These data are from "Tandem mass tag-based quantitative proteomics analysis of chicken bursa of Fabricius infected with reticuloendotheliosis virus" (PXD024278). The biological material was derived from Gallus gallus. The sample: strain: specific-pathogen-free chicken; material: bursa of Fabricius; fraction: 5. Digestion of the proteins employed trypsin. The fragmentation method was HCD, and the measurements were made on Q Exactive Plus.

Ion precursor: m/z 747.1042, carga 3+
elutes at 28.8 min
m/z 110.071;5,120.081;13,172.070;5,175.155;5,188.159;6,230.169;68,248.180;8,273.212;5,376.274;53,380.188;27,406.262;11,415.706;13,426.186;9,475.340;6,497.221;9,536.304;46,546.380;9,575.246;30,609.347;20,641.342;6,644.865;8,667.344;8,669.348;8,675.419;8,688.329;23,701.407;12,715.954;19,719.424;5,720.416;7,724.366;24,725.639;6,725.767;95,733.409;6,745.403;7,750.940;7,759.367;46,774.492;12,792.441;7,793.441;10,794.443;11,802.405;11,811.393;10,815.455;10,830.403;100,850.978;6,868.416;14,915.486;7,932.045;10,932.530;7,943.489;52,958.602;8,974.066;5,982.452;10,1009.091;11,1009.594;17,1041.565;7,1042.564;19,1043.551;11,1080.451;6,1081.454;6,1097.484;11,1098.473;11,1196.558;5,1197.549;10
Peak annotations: y1 +K[+229.1629] 376.274 | y2 +V 475.340 | y3 +A 546.380 | y4 +Q[+0.9840] 675.419 | y5 +V 774.492 | y7 +AI 958.602 | y9(2+) +K[+229.1629]D 715.954 | y13(2+) 932.045 | b7(2+) 641.342 | b9(2+) +AI 733.409 | b13(2+) 932.530 | b5-CH4SO 745.403 | precursor-CH4SO(3+) 725.767 | immonium F 120.081 | intact tag 230.169
First choice: [+229.1629]-M[+15.9949]FGIDK[+229.1629]DAIVQ[+0.9840]AVK[+229.1629] [fairly high, 85%] or another sequence or form [very low, 15%]
Modifications: a TMT 6/10/11-plex tag on the N-terminus, oxidation on M1, a TMT 6/10/11-plex tag on K6, deamidation on Q11 and a TMT 6/10/11-plex tag on K14; Elemental formula: C93[13C]12H174N19[15N]3O28S; Calculated monoisotopic mass: 2238.2902 Da; Intensity explained: 31%; Bond coverage: 8 of 13; Protein: Transketolase (TKT, F1P1A5); Protein positions: 604-617; Precursor neutral mass: 2238.291 Da; Residues whose order the peaks leave open: F2-D5, K6-D7, A8-I9